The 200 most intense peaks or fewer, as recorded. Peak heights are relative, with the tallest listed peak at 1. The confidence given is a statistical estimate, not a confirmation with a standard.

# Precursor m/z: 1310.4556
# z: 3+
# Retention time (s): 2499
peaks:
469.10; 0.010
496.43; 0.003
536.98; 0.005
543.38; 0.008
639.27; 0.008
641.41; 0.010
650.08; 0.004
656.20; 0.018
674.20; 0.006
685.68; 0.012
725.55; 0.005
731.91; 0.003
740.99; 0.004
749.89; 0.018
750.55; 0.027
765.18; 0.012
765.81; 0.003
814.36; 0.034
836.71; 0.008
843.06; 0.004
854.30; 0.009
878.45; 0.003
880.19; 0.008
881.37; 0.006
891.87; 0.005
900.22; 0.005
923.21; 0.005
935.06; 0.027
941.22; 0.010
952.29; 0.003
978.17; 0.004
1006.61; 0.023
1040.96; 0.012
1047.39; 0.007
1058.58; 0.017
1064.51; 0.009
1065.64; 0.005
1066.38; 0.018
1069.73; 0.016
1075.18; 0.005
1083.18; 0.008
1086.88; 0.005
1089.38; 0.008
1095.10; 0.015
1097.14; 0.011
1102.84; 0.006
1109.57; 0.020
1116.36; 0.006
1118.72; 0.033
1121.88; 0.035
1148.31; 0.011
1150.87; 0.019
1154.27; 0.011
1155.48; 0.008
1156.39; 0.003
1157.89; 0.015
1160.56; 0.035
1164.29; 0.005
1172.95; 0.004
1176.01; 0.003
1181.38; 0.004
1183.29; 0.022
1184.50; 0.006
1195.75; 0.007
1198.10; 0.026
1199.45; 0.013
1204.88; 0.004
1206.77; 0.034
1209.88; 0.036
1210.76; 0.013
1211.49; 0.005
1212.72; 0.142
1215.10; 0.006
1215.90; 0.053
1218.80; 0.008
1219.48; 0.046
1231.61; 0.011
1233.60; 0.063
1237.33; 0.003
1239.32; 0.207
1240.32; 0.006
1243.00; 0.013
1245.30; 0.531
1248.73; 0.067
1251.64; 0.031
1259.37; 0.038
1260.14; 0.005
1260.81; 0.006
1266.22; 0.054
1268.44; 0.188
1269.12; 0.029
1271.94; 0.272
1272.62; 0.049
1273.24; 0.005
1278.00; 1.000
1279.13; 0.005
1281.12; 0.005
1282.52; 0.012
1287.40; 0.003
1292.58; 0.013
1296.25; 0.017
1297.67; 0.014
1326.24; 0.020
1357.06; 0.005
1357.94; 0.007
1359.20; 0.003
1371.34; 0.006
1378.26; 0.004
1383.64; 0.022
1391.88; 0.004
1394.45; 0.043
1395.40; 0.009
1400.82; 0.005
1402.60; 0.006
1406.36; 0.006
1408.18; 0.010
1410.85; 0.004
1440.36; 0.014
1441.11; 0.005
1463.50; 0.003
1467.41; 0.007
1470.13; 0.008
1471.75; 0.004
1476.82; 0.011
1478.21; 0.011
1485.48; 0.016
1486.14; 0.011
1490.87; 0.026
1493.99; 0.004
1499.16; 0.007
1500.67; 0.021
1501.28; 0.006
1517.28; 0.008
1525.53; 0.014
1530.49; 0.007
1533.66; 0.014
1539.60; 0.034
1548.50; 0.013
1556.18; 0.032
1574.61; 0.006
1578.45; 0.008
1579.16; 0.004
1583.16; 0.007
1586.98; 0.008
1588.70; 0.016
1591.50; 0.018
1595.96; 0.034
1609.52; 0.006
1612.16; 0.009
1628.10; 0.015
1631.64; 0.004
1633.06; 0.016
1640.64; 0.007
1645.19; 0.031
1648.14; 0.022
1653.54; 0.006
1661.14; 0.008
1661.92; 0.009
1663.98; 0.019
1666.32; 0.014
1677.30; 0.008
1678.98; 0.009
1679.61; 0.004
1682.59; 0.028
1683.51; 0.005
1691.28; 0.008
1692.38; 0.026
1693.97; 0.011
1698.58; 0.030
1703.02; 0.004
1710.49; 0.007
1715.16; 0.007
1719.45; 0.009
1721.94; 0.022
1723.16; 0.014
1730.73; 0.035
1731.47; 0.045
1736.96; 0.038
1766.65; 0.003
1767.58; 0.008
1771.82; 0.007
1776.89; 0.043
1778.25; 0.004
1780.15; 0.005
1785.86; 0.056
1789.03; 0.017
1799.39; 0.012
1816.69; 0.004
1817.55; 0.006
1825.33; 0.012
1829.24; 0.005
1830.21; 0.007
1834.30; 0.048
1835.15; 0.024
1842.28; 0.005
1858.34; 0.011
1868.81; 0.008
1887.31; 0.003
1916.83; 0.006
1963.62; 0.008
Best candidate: ADS(+79.97)DGDLS(+79.97)ENDDGAGDLRS(+79.97)GDEEFRGEDDLC(+57.02)DSR, 90%
Modified residues: phosphorylation on S3, phosphorylation on S8, phosphorylation on S19 and carbamidomethylation on C31
Elemental formula: C142H220N45O78P3S
Theoretical neutral mass: 3928.3565 Da
Precursor mass error: -2.9 ppm
Explained intensity: 37%
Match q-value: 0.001
Species: Mus musculus
Order taken from the database: A1-D4, G5-D6, L7-D11, G13-D16, L17-D21, E22-R34
Peak identities:
y13²⁺: 814.36
y18²⁺: 1118.72
y22²⁺: 1268.44
y23²⁺: 1326.24
y28²⁺: 1645.19
y30²⁺: 1731.47
b12: 1394.45
y16-H3PO4²⁺: 935.06
y18-H2O²⁺: 1109.57
y22-H3PO4²⁺: 1219.48
y27-H3PO4²⁺: 1539.60
b23-H2O²⁺: 1271.94
b30-H3PO4²⁺: 1648.14
b32-H3PO4²⁺: 1785.86
p-H3PO4³⁺: 1278.00
b12+i: 1395.40

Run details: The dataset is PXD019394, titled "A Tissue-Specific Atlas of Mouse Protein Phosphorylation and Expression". Organism of origin: Mus musculus. Experimental condition: run type: fraction series; material: testis; extract: phosphopeptides, SCX-IMAC enrichment; fraction: 5. Enzymatic digestion was performed using trypsin. The peptide ions were fragmented by CID; the mass spectrometer was LTQ Orbitrap. Fragments were measured at unit resolution, so match them within 0.5 m/z.